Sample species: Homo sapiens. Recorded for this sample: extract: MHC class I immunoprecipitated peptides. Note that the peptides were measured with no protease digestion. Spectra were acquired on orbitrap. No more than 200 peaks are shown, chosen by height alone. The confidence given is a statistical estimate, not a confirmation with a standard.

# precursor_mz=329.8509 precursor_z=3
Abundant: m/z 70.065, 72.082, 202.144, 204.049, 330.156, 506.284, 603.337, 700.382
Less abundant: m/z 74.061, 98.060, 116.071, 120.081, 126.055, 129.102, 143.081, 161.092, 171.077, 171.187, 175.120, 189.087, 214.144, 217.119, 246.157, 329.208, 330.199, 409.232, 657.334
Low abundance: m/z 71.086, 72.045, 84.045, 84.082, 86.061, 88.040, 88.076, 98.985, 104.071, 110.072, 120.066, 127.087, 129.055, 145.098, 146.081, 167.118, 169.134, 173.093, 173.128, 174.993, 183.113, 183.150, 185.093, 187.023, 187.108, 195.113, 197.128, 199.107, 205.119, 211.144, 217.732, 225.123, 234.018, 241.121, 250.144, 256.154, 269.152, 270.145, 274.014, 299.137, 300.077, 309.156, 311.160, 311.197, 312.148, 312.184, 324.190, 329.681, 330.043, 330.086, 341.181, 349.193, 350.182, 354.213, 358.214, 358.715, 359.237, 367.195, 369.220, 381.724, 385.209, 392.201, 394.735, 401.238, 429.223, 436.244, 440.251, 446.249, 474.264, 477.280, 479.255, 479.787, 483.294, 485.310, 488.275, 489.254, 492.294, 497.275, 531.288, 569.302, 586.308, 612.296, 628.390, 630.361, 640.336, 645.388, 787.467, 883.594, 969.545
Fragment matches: 175.120 is y1 +R, 409.232 is y3 +PH, 205.119 is y3²⁺, 506.284 is y4 +P, 603.337 is y5 +P, 189.087 is b2 +ST, 385.209 is b4 +VP, 392.201 is y3-NH3, 488.275 is y4-H2O, 489.254 is y4-NH3, 586.308 is y5-NH3, 171.077 is b2-H2O, 270.145 is b3-H2O, 367.195 is b4-H2O, 161.092 is a2, 167.118 is int(PP-CO), 169.134 is int(VP-CO), 195.113 is int(PP), 197.128 is int(VP), 429.223 is int(PPPH), 70.065 is immonium P, 72.082 is immonium V, 74.061 is immonium T, 110.072 is immonium H
Suggested sequence: STVPPPPHR
How sure: high
Modifications: none; Elemental formula: C44H70N14O12; Calculated mass: 986.5298 Da; Precursor mass error: +1.1 ppm; Matched intensity: 41%; Cleavages seen: 5 of 8; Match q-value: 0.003; From protein: Protein PRRC2C (PRRC2C, Q9Y520); Residues: 707-715; Neutral mass: 986.531 Da; Residues the ladder does not order: S1-T2, V3-P4, P7-H8